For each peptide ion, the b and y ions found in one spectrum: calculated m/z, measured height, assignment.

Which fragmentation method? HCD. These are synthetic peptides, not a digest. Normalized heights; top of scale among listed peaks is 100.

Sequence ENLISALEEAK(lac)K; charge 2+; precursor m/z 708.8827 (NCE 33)
```text
Mz = 147.113 RelativeIntensity = 6 assignment = y1
Mz = 244.093 RelativeIntensity = 72 assignment = b2
Mz = 347.229 RelativeIntensity = 24 assignment = y2
Mz = 357.177 RelativeIntensity = 48 assignment = b3
Mz = 418.266 RelativeIntensity = 19 assignment = y3
Mz = 470.261 RelativeIntensity = 2 assignment = b4
Mz = 547.309 RelativeIntensity = 16 assignment = y4
Mz = 557.293 RelativeIntensity = 2 assignment = b5
Mz = 628.330 RelativeIntensity = 1 assignment = b6
Mz = 676.351 RelativeIntensity = 16 assignment = y5
Mz = 741.414 RelativeIntensity = 1 assignment = b7
Mz = 789.435 RelativeIntensity = 20 assignment = y6
Mz = 860.472 RelativeIntensity = 24 assignment = y7
Mz = 947.504 RelativeIntensity = 100 assignment = y8
Mz = 1060.589 RelativeIntensity = 31 assignment = y9
Mz = 1173.672 RelativeIntensity = 9 assignment = y10
```

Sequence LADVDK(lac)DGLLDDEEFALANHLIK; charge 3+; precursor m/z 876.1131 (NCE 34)
```text
Mz = 147.113 RelativeIntensity = 46 assignment = y1
Mz = 185.128 RelativeIntensity = 45 assignment = b2
Mz = 260.197 RelativeIntensity = 18 assignment = y2
Mz = 300.155 RelativeIntensity = 100 assignment = b3
Mz = 348.214 RelativeIntensity = 3 assignment = y6(2+)
Mz = 373.281 RelativeIntensity = 8 assignment = y3
Mz = 399.224 RelativeIntensity = 14 assignment = b4
Mz = 404.756 RelativeIntensity = 3 assignment = y7(2+)
Mz = 510.340 RelativeIntensity = 19 assignment = y4
Mz = 514.251 RelativeIntensity = 16 assignment = b5
Mz = 624.383 RelativeIntensity = 24 assignment = y5
Mz = 695.420 RelativeIntensity = 54 assignment = y6
Mz = 714.367 RelativeIntensity = 9 assignment = b6
Mz = 808.504 RelativeIntensity = 48 assignment = y7
Mz = 814.420 RelativeIntensity = 9 assignment = y14(2+)
Mz = 829.394 RelativeIntensity = 16 assignment = b7
Mz = 879.541 RelativeIntensity = 58 assignment = y8
Mz = 886.415 RelativeIntensity = 11 assignment = b8
Mz = 899.473 RelativeIntensity = 10 assignment = y16(2+)
Mz = 956.986 RelativeIntensity = 5 assignment = y17(2+)
Mz = 999.499 RelativeIntensity = 17 assignment = b9
Mz = 1026.609 RelativeIntensity = 43 assignment = y9
Mz = 1057.044 RelativeIntensity = 6 assignment = y18(2+)
Mz = 1112.583 RelativeIntensity = 4 assignment = b10
Mz = 1114.558 RelativeIntensity = 5 assignment = y19(2+)
Mz = 1155.652 RelativeIntensity = 23 assignment = y10
Mz = 1221.605 RelativeIntensity = 3 assignment = y21(2+)
Mz = 1227.610 RelativeIntensity = 4 assignment = b11
Mz = 1284.695 RelativeIntensity = 13 assignment = y11
Mz = 1342.637 RelativeIntensity = 5 assignment = b12
Mz = 1399.722 RelativeIntensity = 25 assignment = y12
Mz = 1514.749 RelativeIntensity = 39 assignment = y13
Mz = 1627.833 RelativeIntensity = 23 assignment = y14
Mz = 1797.938 RelativeIntensity = 7 assignment = y16
Mz = 1912.965 RelativeIntensity = 5 assignment = y17
```

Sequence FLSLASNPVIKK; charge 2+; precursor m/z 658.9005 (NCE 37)
```text
Mz = 147.113 RelativeIntensity = 18 assignment = y1
Mz = 261.160 RelativeIntensity = 100 assignment = b2
Mz = 275.208 RelativeIntensity = 50 assignment = y2
Mz = 348.192 RelativeIntensity = 48 assignment = b3
Mz = 388.292 RelativeIntensity = 36 assignment = y3
Mz = 393.248 RelativeIntensity = 2 assignment = y7(2+)
Mz = 428.766 RelativeIntensity = 6 assignment = y8(2+)
Mz = 485.308 RelativeIntensity = 4 assignment = y9(2+)
Mz = 487.360 RelativeIntensity = 4 assignment = y4
Mz = 528.824 RelativeIntensity = 7 assignment = y10(2+)
Mz = 584.413 RelativeIntensity = 86 assignment = y5
Mz = 698.456 RelativeIntensity = 16 assignment = y6
Mz = 785.488 RelativeIntensity = 49 assignment = y7
Mz = 856.525 RelativeIntensity = 79 assignment = y8
Mz = 969.609 RelativeIntensity = 23 assignment = y9
Mz = 1056.641 RelativeIntensity = 87 assignment = y10
Mz = 1169.725 RelativeIntensity = 5 assignment = y11
```

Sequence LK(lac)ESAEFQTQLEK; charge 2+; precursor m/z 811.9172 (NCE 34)
```text
Mz = 147.113 RelativeIntensity = 14 assignment = y1
Mz = 276.155 RelativeIntensity = 10 assignment = y2
Mz = 314.207 RelativeIntensity = 88 assignment = b2
Mz = 389.239 RelativeIntensity = 17 assignment = y3
Mz = 443.250 RelativeIntensity = 28 assignment = b3
Mz = 517.298 RelativeIntensity = 17 assignment = y4
Mz = 530.282 RelativeIntensity = 2 assignment = b4
Mz = 601.319 RelativeIntensity = 4 assignment = b5
Mz = 618.346 RelativeIntensity = 40 assignment = y5
Mz = 730.362 RelativeIntensity = 6 assignment = b6
Mz = 746.404 RelativeIntensity = 18 assignment = y6
Mz = 755.375 RelativeIntensity = 3 assignment = y12(2+)
Mz = 877.430 RelativeIntensity = 3 assignment = b7
Mz = 893.473 RelativeIntensity = 36 assignment = y7
Mz = 1005.489 RelativeIntensity = 4 assignment = b8
Mz = 1022.515 RelativeIntensity = 31 assignment = y8
Mz = 1093.552 RelativeIntensity = 28 assignment = y9
Mz = 1180.584 RelativeIntensity = 83 assignment = y10
Mz = 1309.627 RelativeIntensity = 100 assignment = y11
Mz = 1509.743 RelativeIntensity = 5 assignment = y12
```

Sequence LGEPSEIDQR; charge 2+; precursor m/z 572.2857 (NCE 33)
```text
Mz = 171.113 RelativeIntensity = 36 assignment = b2
Mz = 175.119 RelativeIntensity = 34 assignment = y1
Mz = 300.155 RelativeIntensity = 11 assignment = b3
Mz = 303.178 RelativeIntensity = 56 assignment = y2
Mz = 418.204 RelativeIntensity = 10 assignment = y3
Mz = 422.712 RelativeIntensity = 50 assignment = y7(2+)
Mz = 531.289 RelativeIntensity = 20 assignment = y4
Mz = 660.331 RelativeIntensity = 17 assignment = y5
Mz = 747.363 RelativeIntensity = 38 assignment = y6
Mz = 844.416 RelativeIntensity = 100 assignment = y7
Mz = 1030.480 RelativeIntensity = 25 assignment = y9
```